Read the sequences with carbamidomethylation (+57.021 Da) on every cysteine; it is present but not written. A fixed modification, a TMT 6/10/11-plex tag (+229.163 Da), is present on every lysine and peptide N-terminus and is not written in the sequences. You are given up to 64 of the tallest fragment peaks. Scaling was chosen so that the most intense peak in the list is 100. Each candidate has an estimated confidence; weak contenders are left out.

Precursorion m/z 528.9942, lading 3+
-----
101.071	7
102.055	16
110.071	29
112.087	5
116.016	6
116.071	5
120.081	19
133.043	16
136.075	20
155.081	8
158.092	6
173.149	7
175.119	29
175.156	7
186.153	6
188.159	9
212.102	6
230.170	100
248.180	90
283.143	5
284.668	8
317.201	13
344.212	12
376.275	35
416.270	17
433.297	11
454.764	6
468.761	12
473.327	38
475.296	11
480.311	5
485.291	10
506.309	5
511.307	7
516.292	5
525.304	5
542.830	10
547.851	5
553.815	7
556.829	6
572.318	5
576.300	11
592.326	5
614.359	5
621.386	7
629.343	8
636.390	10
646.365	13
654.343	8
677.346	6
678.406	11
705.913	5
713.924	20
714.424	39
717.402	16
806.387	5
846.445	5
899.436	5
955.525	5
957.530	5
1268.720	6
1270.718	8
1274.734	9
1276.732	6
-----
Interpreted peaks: 376.275 -> y1 +K, 473.327 -> y2 +P, 636.390 -> y3 +Y, 547.851 -> y5(2+) +TK, 621.386 -> y6(2+) +F, 344.212 -> b1 +N, 592.326 -> b3 +FT, 475.296 -> b4(2+) +K, 556.829 -> b5(2+) +Y, 120.081 -> Imm-F, 136.075 -> Imm-Y, 230.170 -> tag ion
Best candidate: NFTKYPK (prob. 0.99)
Modifications: only the fixed ones | Elemental formula: C67[13C]12H124N13[15N]3O17 | Bond coverage: 6 of 6 | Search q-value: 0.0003 | Neutral mass: 1583.961 Da

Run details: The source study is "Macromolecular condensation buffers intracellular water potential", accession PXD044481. The sample was prepared from Mus musculus. The sample: material: primary lung fibroblasts; tmt channels: control, hypoosmotic, hyperosmotic, low temperature, high temperature (duplicates) mixed in one run. Peptides were generated by digestion with trypsin. Note that the data were acquired on Q Exactive with HCD fragmentation.